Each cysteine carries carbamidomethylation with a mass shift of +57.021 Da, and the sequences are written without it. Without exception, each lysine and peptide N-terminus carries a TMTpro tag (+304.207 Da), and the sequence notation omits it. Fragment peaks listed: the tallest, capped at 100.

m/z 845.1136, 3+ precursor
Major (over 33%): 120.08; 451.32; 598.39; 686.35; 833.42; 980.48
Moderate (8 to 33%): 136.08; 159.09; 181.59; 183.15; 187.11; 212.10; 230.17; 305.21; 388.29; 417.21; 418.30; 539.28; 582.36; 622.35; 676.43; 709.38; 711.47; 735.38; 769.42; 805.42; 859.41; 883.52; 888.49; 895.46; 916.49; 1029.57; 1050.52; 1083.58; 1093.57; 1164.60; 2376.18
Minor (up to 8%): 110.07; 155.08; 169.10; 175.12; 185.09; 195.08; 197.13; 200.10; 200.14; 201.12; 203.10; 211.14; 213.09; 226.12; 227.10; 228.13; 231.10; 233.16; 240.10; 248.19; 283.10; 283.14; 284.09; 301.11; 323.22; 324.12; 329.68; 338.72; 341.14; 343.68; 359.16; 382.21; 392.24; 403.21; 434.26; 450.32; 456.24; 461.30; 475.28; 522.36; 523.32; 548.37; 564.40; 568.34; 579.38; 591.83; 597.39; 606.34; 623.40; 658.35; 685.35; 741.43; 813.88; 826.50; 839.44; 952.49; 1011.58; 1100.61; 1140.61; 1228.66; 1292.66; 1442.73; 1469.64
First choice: SM(+15.99)FFFLAQTEQGDIFK (secure, 99%)
Calculated mass: 2532.3220 Da; Backbone bonds with an ion: 15 of 15; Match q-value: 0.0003; Protein match: Splicing factor 3B subunit 3 (Sf3b3, Q921M3); Position in protein: 297-312; Organism: Mus musculus; Observed mass: 2532.319 Da
Fragment ions: Imm-F (120.08); int. AQ (200.10); int. TE-CO (203.10); int. TE-H2O (213.09); int. TE (231.10); int. QGD (301.11); intact tag (305.21); int. QTE-H2O (341.14); int. QTE (359.16); b1+ (392.24); y1+ (451.32); b2-CH4SO+ (475.28); b2+ (539.28); y2+ (598.39); b3-CH4SO+ (622.35); a3+ (658.35); b3+ (686.35); y3+ (711.47); b4-CH4SO+ (769.42); a4+ (805.42); y4+ (826.50); b4+ (833.42); precursor-NH3+++ (839.44); y5+ (883.52); b5-CH4SO+ (916.49); a5+ (952.49); b5+ (980.48); y6+ (1011.58); b6-CH4SO+ (1029.57); b6+ (1093.57); b7-CH4SO+ (1100.61); y7+ (1140.61); b7+ (1164.60); b8-CH4SO+ (1228.66); b8+ (1292.66)

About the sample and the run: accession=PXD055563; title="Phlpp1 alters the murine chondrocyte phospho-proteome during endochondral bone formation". Sample source (organism): Mus musculus. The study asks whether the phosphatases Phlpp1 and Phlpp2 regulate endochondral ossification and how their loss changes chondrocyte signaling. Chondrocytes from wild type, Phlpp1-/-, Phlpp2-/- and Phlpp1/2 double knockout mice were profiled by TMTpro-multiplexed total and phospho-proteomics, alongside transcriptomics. Conditions of this sample: material: chondrocytes; extract: total protein (unenriched); fraction: 03. The proteins underwent trypsin digestion. Spectra from Orbitrap Fusion Lumos.